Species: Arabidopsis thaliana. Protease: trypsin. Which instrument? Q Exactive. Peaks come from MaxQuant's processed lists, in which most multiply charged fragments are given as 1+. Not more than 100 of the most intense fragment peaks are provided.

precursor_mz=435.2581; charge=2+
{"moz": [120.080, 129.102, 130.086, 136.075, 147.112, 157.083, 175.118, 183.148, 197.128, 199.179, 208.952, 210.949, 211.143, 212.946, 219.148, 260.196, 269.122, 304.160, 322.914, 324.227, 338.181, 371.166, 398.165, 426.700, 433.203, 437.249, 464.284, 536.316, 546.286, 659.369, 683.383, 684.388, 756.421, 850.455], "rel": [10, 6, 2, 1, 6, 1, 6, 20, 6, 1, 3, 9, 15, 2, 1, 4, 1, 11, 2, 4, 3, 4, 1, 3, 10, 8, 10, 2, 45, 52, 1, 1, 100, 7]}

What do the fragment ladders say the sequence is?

The neutral mass is 868.502 Da for the 2+ precursor at m/z 435.2581.

y series (read from the C-terminus; start 19.018, water plus a proton):
y1 175.118: +156.100 = R
y2 304.160: +129.042 = E
y3 433.203: +129.043 = E
y4 546.286: +113.083 = L/I
y5 659.369: +113.083 = L/I
y6 756.421: +97.052 = P
From: last y ion; to: whole peptide (MH+); difference: 113.09 = L/I

Start at 1.007 (a proton) and follow the b series from the N-terminus:
b2 211.143: +210.136 = a gap that fits L/I + P (order open)
b3 324.227: +113.084 = L/I

The peptide that matches is LPLIEER, with a calculated mass of 868.502 Da. Caveat: nothing in these steps tells L from I.

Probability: 99%
Peak assignments: {"y1": 175.118, "a2": 183.148, "b2": 211.143, "y2": 304.160, "b3": 324.227, "y3": 433.203, "y4": 546.286, "y5": 659.369, "y6": 756.421}